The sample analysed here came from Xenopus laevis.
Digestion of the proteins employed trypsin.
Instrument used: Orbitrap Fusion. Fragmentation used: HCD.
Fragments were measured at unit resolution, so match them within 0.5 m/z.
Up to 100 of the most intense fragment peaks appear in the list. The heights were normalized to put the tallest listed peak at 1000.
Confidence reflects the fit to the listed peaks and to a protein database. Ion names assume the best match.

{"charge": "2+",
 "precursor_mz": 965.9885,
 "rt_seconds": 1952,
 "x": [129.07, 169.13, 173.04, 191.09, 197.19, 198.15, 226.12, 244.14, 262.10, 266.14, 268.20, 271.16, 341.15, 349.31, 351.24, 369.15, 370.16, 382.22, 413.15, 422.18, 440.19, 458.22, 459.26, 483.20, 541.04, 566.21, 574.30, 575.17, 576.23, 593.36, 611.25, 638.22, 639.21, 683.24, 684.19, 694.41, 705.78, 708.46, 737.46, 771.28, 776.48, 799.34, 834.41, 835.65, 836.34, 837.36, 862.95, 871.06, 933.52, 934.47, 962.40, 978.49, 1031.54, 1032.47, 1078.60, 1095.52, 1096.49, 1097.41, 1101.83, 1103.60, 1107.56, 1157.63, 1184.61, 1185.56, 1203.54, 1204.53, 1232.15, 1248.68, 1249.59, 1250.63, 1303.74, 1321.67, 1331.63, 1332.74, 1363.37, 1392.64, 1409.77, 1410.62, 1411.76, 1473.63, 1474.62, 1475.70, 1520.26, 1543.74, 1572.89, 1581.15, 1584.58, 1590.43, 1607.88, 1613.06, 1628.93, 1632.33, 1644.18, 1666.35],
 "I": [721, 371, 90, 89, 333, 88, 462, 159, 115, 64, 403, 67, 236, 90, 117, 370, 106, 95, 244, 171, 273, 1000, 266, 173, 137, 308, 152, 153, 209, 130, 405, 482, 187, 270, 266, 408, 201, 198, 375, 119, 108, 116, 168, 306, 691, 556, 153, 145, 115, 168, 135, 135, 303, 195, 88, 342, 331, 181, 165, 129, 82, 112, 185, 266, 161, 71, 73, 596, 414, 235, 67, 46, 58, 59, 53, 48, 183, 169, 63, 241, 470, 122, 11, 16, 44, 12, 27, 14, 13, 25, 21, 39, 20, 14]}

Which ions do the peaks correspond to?
y2+ +TA: 191.09
y3+ +A: 262.10
y5+ +PV: 458.22
y7+ +PQ: 683.24
y11+: 1095.52
b3+ +AAK: 271.16
b5+ +PD: 483.20
b6+ +Q: 611.25
b7+ +P: 708.46
b8+ +Q: 836.34
b9+ +P: 933.52
b12+ +PAM(ox): 1248.68
b14+ +PQ: 1473.63
b14++: 737.46
b16++ +PV: 835.65
b17++ +A: 871.06
y2-H2O+: 173.04
y3-H2O+: 244.14
y5-H2O+: 440.19
b4-NH3+: 351.24
b6-H2O+: 593.36
y5+ M+1: 459.26
b12+ M+1: 1249.59

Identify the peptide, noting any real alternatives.
AAKPDQPQPPAM(ox)PQPVATA
Probability: 0.99
Other candidates: n/a